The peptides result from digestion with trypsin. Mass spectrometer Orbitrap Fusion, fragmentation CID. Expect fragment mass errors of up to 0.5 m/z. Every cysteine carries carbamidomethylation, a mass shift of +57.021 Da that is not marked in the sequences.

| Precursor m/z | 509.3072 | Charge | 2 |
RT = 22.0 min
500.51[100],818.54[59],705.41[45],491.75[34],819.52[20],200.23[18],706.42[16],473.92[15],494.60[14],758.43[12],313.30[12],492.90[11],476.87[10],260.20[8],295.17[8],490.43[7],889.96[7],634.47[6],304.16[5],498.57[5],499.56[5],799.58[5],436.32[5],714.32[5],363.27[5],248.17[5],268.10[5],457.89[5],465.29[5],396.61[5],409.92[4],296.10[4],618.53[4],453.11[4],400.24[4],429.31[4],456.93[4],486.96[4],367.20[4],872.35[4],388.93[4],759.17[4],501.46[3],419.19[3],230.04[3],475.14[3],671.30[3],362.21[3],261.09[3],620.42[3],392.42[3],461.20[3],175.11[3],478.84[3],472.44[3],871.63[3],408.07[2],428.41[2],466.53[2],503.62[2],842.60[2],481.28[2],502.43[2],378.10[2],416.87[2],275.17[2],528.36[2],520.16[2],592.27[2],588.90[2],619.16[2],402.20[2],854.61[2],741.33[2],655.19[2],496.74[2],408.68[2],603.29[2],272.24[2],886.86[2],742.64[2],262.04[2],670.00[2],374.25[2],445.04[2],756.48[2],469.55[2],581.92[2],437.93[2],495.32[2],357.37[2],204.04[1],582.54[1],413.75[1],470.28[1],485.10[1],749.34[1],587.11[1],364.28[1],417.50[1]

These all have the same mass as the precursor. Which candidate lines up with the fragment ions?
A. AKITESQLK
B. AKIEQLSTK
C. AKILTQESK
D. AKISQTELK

Answer: D
How many b and y ions does each candidate match? 12 for A, 9 for B, 12 for C and 15 for D.

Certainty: confident, 99%
Fragment matches: y2 = 260.20 | y4 = 490.43 | y6 = 705.41 | y7 = 818.54 | y8 2+ = 473.92 | b2 = 200.23 | b3 = 313.30 | b4 = 400.24 | b7 = 758.43 | b8 = 871.63 | p-H2O 2+ = 500.51 | y6 13C = 706.42 | y7 13C = 819.52